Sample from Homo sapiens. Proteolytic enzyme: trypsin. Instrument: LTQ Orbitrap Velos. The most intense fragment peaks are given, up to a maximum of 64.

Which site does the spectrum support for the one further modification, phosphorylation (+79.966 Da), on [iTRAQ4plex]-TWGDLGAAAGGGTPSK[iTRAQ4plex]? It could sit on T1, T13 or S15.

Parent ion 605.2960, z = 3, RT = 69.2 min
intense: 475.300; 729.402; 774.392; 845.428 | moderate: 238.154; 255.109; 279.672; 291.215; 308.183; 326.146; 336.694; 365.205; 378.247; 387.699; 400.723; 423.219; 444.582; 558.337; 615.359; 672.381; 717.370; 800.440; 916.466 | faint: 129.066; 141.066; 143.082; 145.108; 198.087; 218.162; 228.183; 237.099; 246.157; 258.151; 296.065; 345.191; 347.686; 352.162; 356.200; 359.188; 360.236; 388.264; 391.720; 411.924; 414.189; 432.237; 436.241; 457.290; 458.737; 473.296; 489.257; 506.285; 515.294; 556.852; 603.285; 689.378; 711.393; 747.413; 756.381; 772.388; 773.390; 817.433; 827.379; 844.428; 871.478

Site: T13. Peptide: [iTRAQ4plex]-TWGDLGAAAGGGT[Phospho]PSK[iTRAQ4plex]. When tested against y3(2+) at 238.154, y2 at 378.247 and y3 at 475.300, the placement at T13 holds and the placement at S15 does not. With the modification on T13 there is a fit to b5 at 717.370, b6 at 774.392 and b7 at 845.428; with it on T1 there is not.

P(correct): 99%
What each peak is: 291.22 -> y1; 378.25 -> y2; 475.30 -> y3; 238.15 -> y3(2+); 827.38 -> y7; 414.19 -> y7(2+); 246.16 -> b1; 432.24 -> b2; 489.26 -> b3; 717.37 -> b5; 774.39 -> b6; 845.43 -> b7; 916.47 -> b8; 360.24 -> y2-18; 457.29 -> y3-18; 558.34 -> y4-98; 279.67 -> y4-98(2+); 615.36 -> y5-98; 308.18 -> y5-98(2+); 672.38 -> y6-98; 336.69 -> y6-98(2+); 729.40 -> y7-98; 365.21 -> y7-98(2+); 800.44 -> y8-98; 400.72 -> y8-98(2+); 871.48 -> y9-98; 436.24 -> y9-98(2+); 756.38 -> b6-18; 218.16 -> a1; 689.38 -> a5; 817.43 -> a7; 129.07 -> int. GA; 143.08 -> int. AA; 296.07 -> int. GGT[Phospho]; 145.11 -> tag ion